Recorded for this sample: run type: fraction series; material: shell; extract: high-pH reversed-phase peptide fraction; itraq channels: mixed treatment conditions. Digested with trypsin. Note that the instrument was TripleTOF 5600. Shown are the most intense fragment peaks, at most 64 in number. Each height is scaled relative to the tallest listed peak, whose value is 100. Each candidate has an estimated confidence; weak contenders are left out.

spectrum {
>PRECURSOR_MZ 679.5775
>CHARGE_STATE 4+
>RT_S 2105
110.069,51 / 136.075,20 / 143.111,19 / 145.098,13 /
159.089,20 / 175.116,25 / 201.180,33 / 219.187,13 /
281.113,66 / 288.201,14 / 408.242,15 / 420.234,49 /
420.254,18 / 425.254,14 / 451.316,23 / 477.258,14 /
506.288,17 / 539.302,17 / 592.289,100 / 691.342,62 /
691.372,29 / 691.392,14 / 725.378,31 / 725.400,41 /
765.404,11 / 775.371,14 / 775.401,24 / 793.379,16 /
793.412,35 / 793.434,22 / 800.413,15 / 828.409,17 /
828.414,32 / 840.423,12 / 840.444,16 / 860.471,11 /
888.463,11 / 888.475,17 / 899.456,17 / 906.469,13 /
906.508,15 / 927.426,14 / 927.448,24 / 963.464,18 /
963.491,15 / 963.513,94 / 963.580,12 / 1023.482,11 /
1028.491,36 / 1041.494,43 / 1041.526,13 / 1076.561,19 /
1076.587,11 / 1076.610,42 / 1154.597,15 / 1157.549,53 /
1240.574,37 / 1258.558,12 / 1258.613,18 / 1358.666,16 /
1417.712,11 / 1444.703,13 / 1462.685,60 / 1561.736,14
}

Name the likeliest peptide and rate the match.
(+304.21)-GDDVHAEETFGVLNSDWNHLR
P(correct): 99%

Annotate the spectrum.
110.069	imm. H
159.089	imm. W
175.116	y1
288.201	y2
408.242	y3-17
425.254	y3
477.258	b2
539.302	y4
592.289	b3
725.378	y5
800.413	a5
828.414	b5
840.423	y6
899.456	b6
927.448	y7
1023.482	y8-18
1028.491	b7
1041.494	y8
1157.549	b8
1240.574	b9-18
1462.685	b11
1561.736	b12

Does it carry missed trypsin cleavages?
The peptide contains none.